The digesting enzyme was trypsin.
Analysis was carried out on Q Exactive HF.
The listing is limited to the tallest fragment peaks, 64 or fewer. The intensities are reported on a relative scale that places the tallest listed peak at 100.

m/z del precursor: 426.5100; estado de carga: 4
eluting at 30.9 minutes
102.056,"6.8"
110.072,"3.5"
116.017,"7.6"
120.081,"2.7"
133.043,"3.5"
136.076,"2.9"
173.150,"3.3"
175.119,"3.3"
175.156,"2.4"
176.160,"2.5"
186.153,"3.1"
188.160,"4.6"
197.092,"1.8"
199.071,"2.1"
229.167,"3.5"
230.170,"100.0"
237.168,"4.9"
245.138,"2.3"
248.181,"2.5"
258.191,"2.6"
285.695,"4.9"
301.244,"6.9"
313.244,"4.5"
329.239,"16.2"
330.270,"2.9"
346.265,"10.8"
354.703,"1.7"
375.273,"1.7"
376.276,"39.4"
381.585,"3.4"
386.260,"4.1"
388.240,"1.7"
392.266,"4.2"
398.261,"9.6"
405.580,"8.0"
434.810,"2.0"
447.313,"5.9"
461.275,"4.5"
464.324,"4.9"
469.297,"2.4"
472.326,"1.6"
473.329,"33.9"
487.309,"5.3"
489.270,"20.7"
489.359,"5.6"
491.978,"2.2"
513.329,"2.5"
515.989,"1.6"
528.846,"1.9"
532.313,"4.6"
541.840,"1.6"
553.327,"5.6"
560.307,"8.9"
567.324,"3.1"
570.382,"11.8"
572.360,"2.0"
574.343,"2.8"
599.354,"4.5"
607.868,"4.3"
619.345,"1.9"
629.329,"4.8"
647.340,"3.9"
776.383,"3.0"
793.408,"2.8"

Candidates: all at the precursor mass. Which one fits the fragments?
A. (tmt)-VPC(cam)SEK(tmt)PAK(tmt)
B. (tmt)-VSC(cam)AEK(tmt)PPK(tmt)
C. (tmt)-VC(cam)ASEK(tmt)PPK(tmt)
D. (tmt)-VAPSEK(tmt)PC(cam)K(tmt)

C fits best. The b and y ions that match come to 3 for A, 11 for B, 14 for C and 2 for D.

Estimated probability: 99%
Annotated peaks:
376.276,y1
473.329,y2
237.168,y2++
570.382,y3
285.695,y3++
464.324,y4++
528.846,y5++
572.360,y6++
329.239,b1
489.270,b2
560.307,b3
647.340,b4
776.383,b5
567.324,b6++
629.329,b4-H2O
301.244,a1
461.275,a2
532.313,a3
619.345,a4
469.297,int(EK(tmt)-H2O)
487.309,int(EK(tmt))
574.343,int(SEK(tmt))
102.056,imm(E)
133.043,imm(C(cam))
230.170,intact tag